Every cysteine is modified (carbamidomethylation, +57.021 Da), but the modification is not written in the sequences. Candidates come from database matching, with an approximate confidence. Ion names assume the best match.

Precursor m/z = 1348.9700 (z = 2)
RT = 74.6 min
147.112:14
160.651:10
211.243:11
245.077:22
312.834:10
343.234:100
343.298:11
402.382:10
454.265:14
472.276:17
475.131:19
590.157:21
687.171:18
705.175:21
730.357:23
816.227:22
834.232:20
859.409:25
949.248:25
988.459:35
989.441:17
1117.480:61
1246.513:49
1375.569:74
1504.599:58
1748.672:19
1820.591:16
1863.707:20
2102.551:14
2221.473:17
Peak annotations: 343.23 -> y3+ | 1375.57 -> y11+ | 1117.48 -> y9+ | 1504.60 -> y12+ | 1246.51 -> y10+ | 988.46 -> y8+ | 949.25 -> b8+ | 859.41 -> y7+ | 730.36 -> y6+ | 245.08 -> b2+ | 816.23 -> b7-H2O+ | 705.18 -> b6+ | 590.16 -> b5+ | 834.23 -> b7+ | 1863.71 -> y15+ | 475.13 -> b4+ | 1748.67 -> y14+ | 687.17 -> b6-H2O+ | 472.28 -> y4+ | 454.27 -> y4-H2O+ | 147.11 -> y1+
Matches:
1. DEDDDDEDDEEEEEEEEEEPVK - almost certain
PTMs: none | Elemental formula: C104H149N23O61 | Calculated monoisotopic mass: 2695.9264 Da | Precursor mass error: -0.4 ppm | Backbone bonds with an ion: 16 of 21 | Protein: Nucleolin (NCL, P19338) | Precursor neutral mass: 2695.925 Da | Residues whose order the peaks leave open: D1-E2, D9-E10, P20-V21

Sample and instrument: The sample was obtained from Homo sapiens. Sample details: strain: MCF7; material: cell line. Fragmentation was done with HCD.